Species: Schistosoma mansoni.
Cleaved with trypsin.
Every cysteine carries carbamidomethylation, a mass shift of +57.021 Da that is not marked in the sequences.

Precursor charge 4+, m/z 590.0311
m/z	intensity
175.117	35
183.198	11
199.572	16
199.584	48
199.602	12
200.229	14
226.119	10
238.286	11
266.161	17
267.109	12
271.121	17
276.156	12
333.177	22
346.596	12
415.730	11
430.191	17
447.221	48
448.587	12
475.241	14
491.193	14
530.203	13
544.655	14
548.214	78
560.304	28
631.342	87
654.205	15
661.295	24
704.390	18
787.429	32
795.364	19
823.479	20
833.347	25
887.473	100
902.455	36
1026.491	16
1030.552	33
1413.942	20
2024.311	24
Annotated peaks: 276.156 [y2 +EK], 333.177 [y3 +G], 447.221 [y4 +N], 560.304 [y5 +L], 631.342 [y6 +A], 787.429 [y8 +GV], 902.455 [y9 +D], 1030.552 [y10 +K], 491.193 [b4], 548.214 [b5 +G], 661.295 [b6 +L], 833.347 [b8 +DG], 430.191 [y4-NH3], 271.121 [b2-H2O], 530.203 [b5-H2O], 266.161 [internal HK], 267.109 [internal EH]
Proposed sequence: CKDSGLDGVEEHKDGVALNGEK - confident
PTMs: only the fixed ones; Chemical formula: C96H157N29O38S; Calculated monoisotopic mass: 2356.0965 Da; Precursor mass error: -0.5 ppm; Observed mass: 2356.095 Da